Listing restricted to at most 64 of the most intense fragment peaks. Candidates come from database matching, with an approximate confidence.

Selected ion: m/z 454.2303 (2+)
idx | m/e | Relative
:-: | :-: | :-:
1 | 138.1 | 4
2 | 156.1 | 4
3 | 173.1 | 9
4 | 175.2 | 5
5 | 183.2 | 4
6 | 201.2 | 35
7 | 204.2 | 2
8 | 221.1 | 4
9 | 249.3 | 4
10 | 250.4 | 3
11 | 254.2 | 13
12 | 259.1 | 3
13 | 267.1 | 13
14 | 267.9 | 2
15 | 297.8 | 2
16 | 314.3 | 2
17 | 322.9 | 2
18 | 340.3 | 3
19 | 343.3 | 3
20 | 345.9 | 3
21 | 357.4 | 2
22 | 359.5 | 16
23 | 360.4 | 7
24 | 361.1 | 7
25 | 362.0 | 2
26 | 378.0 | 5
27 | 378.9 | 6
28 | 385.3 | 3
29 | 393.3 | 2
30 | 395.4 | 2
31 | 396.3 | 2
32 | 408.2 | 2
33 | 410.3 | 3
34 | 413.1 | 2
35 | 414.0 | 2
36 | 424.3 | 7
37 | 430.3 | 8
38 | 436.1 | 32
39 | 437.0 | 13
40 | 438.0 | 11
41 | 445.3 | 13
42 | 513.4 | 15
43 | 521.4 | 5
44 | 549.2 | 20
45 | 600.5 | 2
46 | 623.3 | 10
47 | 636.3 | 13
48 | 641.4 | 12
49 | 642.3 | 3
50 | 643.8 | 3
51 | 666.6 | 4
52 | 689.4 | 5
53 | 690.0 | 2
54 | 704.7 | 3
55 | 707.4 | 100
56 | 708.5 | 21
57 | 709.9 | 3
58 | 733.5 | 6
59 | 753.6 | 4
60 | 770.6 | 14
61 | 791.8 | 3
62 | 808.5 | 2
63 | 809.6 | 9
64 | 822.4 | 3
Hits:
  VTASTSEGR (0.99)
PTMs: none
Elemental formula: C35H62N12O16
Calculated mass: 906.4407 Da
Precursor mass error: +5.9 ppm
Matched intensity: 50%
Bond coverage: 6 of 8
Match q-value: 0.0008
Residues whose order the peaks leave open: T5-S6, E7-G8
What each peak is:
  175.2 y1
  361.1 y3
  549.2 y5
  636.3 y6
  707.4 y7
  808.5 y8
  201.2 b2
  733.5 b8
  343.3 y3-H2O
  430.3 y4-H2O
  689.4 y7-H2O
  183.2 b2-H2O
  254.2 b3-H2O
  173.1 a2
  445.3 p-H2O^2+
  362.0 y3 iso1
  708.5 y7 iso1

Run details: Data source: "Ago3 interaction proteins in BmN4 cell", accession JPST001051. In terms of species, the sample is from Bombyx mori. Conditions of this sample: strain: BmN4; material: cell lysate; extract: anti-Ago3 immunoprecipitate. Digestion protease: trypsin. Instrument = LTQ Orbitrap Velos; fragmentation = CID. Low-resolution MS/MS; allow 0.5 m/z on fragment masses.